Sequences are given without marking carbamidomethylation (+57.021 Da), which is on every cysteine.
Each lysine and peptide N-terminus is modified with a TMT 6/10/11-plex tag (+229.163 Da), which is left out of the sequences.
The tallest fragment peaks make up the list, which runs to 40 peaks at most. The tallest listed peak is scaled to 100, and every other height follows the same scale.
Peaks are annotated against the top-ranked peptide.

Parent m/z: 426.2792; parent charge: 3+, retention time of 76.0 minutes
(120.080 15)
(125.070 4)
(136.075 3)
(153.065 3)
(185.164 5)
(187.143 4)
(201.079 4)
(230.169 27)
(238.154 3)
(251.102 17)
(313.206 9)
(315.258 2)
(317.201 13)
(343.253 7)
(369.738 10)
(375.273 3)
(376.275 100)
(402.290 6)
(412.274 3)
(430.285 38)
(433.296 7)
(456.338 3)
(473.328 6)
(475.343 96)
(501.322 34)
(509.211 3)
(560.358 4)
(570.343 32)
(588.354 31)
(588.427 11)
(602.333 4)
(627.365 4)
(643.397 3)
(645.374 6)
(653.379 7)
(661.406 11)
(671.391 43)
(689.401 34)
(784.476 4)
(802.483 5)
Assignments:
* 376.28 = y1
* 475.34 = y2
* 588.43 = y3
* 317.20 = b1
* 430.29 = b2
* 501.32 = b3
* 588.35 = b4
* 689.40 = b5
* 802.48 = b6
* 412.27 = b2-H2O
* 570.34 = b4-H2O
* 671.39 = b5-H2O
* 784.48 = b6-H2O
* 402.29 = a2
* 473.33 = a3
* 560.36 = a4
* 661.41 = a5
* 230.17 = intact tag
Peptide matches:
1) SLASTLVK (99%)
Mods: only the fixed ones
Molecular formula: C52[13C]8H107N11[15N]2O16
Intensity explained: 80%
Stretches of unproven order: none

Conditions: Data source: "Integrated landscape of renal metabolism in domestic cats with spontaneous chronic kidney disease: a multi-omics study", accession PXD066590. Sample from Felis catus. Recorded for this sample: material: kidney cortex. Digestion was done with trypsin. The measurements were made on Orbitrap Fusion Lumos.